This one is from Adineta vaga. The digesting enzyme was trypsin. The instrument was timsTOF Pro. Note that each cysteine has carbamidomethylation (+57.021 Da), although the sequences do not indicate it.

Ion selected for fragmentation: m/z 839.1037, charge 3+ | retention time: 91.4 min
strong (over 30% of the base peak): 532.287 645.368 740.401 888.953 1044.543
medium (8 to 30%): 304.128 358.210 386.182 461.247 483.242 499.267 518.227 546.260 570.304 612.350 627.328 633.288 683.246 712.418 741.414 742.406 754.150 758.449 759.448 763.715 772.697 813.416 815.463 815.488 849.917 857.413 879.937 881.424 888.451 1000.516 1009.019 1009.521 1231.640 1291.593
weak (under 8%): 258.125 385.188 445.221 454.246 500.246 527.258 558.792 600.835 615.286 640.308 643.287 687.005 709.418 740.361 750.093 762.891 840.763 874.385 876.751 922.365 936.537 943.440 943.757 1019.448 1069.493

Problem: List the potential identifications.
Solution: AWQIAGLPVDSFSVDNGIIATNAR [very strong, 99%]

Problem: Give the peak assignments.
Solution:
b2+	258.125
b3+	386.182
y4+	461.247
b4+	499.267
y5+	532.287
int(PVDSF)	546.260
b5+	570.304
b6+	627.328
int(PVDSFS)	633.288
y6+	645.368
a7+	712.418
b7+	740.401
y7-NH3+	741.414
y7+	758.449
y8+	815.463
y17-NH3++	879.937
y17++	888.451
y17++ iso1	888.953
b9+	936.537
y20-NH3++	1000.516
y20++	1009.019
y20++ iso1	1009.521
y10+	1044.543

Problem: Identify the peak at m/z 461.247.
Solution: The peak at m/z 461.247 comes from y4+, that is, the last 4 residues (TNAR), charge 1+.

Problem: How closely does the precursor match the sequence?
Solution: The theoretical m/z is 839.1028, which gives an error of +1.0 ppm.